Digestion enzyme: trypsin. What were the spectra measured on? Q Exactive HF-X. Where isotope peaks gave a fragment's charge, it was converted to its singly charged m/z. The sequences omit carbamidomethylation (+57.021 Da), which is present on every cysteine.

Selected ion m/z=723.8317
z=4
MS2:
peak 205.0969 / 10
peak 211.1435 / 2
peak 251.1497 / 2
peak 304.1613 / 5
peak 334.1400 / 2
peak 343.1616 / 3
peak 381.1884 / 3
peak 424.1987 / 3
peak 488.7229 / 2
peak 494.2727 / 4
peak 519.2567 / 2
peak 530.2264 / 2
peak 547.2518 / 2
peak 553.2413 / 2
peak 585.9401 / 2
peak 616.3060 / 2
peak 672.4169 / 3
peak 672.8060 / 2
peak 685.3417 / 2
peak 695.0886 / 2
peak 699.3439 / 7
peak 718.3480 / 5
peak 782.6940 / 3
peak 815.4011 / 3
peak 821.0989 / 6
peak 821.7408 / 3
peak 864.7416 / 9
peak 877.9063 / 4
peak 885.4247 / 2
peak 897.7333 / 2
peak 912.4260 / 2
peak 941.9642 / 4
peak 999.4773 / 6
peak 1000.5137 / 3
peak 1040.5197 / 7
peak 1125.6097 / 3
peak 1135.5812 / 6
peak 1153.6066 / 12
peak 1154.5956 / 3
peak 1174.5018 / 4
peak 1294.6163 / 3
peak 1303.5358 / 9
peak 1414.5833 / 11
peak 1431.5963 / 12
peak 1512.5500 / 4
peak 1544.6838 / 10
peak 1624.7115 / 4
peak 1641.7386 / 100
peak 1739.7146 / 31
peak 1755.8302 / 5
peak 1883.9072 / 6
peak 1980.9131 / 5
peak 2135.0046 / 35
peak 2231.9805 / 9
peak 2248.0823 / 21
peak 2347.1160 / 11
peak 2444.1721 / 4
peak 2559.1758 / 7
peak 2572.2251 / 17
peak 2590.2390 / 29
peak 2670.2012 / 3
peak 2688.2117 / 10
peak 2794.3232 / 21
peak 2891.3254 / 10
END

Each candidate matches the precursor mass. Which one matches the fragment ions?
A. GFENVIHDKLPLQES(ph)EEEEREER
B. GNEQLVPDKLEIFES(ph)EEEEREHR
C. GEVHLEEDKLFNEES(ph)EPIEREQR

A, GFENVIHDKLPLQES(ph)EEEEREER.

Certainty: firm
Peak annotations: 1641.7386 y13-H3PO4+ | 2135.0046 y17-H3PO4+ | 1739.7146 y13+ | 2590.2390 y21-H3PO4+ | 2248.0823 y18-H3PO4+ | 1431.5963 y11-H3PO4+ | 1153.6066 b10+ | 1544.6838 y12-H3PO4+ | 205.0969 b2+ | 2688.2117 y21+ | 1303.5358 y10-H3PO4+ | 699.3439 precursor-H3PO4++++ | 2559.1758 y20+ | 1040.5197 b9+ | 999.4773 y16-H3PO4++ | 1135.5812 b10-H2O+ | 718.3480 y5+ | 304.1613 y2+ | 1980.9131 y15+ | 941.9642 y15-H3PO4++ | 877.9063 y14-H3PO4++ | 1512.5500 y11-NH3+ | 1174.5018 y9-H3PO4+ | 494.2727 IHDK internal | 381.1884 HDK internal | 1125.6097 a10+ | 343.1616 ENV internal | 782.6940 y18+++ | 2670.2012 y21-H2O+ | 424.1987 y6++ | 547.2518 b5+ | 488.7229 y7++ | 672.8060 y21++++ | 530.2264 b5-NH3+ | 553.2413 y8++ | 912.4260 b8+ | 334.1400 b3+ | 251.1497 IH internal | 885.4247 b15-H2O++ | 519.2567 a5+ | 211.1435 LP internal